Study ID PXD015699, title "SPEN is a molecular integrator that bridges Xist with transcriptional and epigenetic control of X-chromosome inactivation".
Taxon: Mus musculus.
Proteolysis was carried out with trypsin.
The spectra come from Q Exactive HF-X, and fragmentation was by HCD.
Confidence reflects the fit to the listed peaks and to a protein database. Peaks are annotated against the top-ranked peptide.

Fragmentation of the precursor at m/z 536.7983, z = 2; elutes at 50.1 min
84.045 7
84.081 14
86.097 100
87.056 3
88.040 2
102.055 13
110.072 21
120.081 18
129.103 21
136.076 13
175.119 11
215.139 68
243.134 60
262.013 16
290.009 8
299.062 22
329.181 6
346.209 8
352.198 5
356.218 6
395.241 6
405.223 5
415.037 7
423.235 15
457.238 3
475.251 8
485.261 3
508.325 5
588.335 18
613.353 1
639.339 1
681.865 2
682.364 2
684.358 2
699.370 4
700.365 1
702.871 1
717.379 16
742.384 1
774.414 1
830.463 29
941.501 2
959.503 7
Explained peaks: y3 = 346.209 | y4 = 475.251 | y5 = 588.335 | y6 = 717.379 | y7 = 830.463 | y8 = 959.503 | b2 = 243.134 | b3 = 356.218 | b4 = 485.261 | y1-H2O = 129.103 | y3-NH3 = 329.181 | y4-H2O = 457.238 | y6-H2O = 699.370 | y8-H2O = 941.501 | a2 = 215.139 | imm. E-H2O = 84.045 | imm. K-NH3 = 84.081 | imm. L/I = 86.097 | imm. E = 102.055
Putative peptide: LELELEQAK - confident
PTMs: none
Monoisotopic mass: 1071.5812 Da
Cleavages seen: 6 of 8
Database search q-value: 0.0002
Protein: Pre-mRNA cleavage complex 2 protein Pcf11 (Pcf11, G3X9Z4)
Position in protein: 223-231
Species: Mus musculus